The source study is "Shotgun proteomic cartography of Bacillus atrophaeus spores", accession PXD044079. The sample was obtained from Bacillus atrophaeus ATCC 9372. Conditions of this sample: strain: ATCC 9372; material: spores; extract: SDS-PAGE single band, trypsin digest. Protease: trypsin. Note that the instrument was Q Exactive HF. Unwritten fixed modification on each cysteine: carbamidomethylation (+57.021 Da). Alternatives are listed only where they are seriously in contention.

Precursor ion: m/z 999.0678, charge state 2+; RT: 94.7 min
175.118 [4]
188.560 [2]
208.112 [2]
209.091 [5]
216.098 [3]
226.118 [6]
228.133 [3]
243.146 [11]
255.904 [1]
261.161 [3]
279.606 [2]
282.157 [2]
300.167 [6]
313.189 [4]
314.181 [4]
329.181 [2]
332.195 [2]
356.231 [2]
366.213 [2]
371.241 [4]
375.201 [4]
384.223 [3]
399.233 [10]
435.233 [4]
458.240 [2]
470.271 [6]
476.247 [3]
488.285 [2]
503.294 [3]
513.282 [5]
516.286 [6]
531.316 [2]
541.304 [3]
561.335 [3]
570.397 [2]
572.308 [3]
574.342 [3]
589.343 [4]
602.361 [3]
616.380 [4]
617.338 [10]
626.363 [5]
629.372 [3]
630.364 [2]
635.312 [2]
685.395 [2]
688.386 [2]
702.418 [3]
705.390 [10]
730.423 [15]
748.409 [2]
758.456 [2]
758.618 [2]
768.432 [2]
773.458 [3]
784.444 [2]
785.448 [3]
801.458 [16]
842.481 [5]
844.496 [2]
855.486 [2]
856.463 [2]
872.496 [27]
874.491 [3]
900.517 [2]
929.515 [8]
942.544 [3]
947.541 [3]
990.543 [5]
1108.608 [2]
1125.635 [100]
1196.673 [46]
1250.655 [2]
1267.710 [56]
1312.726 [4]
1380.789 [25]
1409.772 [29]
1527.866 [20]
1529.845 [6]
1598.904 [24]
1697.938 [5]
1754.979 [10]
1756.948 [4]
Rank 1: NKGVAFLAAPVSGGVIGAVNR
Confidence: confident
Modified residues: none; Calculated monoisotopic mass: 1996.1218 Da; Precursor mass error: -0.4 ppm; Bonds covered: 13 of 20; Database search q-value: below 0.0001; Source protein: 3-hydroxyisobutyrate dehydrogenase (BATR1942_02815, A0ABM5LUM6); Position in protein: 111-131; Taxon: Bacillus atrophaeus; Precursor neutral mass: 1996.121 Da; Order not fixed by the main ion series: N1-K2, P10-V11, G13-V15, G17-N20
Interpreted peaks: 175.118: y1, 226.118: b2-NH3, 228.133: int. GVA, 243.146: b2, 282.157: b3-H2O, 300.167: b3, 332.195: int. AFL, 356.231: int. KGVA, 371.241: a4, 375.201: int. GVAF, 399.233: b4, 470.271: b5, 516.286: y5, 589.343: a6, 617.338: b6, 629.372: y6, 730.423: b7, 768.432: y8-NH3, 801.458: b8, 842.481: y9, 844.496: a9, 872.496: b9, 929.515: y10, 990.543: prec-NH3²⁺, 1108.608: y12-NH3, 1125.635: y12, 1196.673: y13, 1267.710: y14, 1380.789: y15, 1527.866: y16, 1598.904: y17, 1754.979: y19
Probable second peptide in the scan: FLTNLPPVTDEKIQNLR/2 at m/z 999.55, with 261.161: b2, 476.247: b4, 900.517: y7, 1312.726: y11, 1409.772: y12